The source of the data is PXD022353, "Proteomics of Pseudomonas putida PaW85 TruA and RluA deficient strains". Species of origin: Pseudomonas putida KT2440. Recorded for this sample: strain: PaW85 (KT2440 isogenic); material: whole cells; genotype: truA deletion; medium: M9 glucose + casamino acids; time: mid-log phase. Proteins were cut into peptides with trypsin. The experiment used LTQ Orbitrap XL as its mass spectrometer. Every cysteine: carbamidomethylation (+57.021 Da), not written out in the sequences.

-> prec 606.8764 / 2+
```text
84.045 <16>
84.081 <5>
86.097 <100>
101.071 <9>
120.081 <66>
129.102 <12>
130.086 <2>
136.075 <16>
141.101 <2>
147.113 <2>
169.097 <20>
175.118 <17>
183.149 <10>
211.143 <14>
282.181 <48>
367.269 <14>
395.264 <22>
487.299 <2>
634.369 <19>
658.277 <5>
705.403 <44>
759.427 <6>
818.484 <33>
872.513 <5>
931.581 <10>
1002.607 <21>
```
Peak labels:
86.097  imm L/I
120.081  imm F
282.181  b3
705.403  y7
818.484  y8
395.264  b4
1002.607  y10
169.097  PA internal
634.369  y6
175.118  y1
211.143  b2
367.269  a4
931.581  y9
183.149  a2
487.299  y5
141.101  PA-CO internal
Proposed sequence: LPALLAFAGIAR (confident, 99%)
Molecular formula: C58H97N15O13
Error: -0.6 ppm
Cleavages seen: 7 of 11
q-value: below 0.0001
Protein: Esterase (PP_4916, Q88DB1)
Organism: Pseudomonas putida
Order not fixed by the main ion series: L1-P2, A8-A11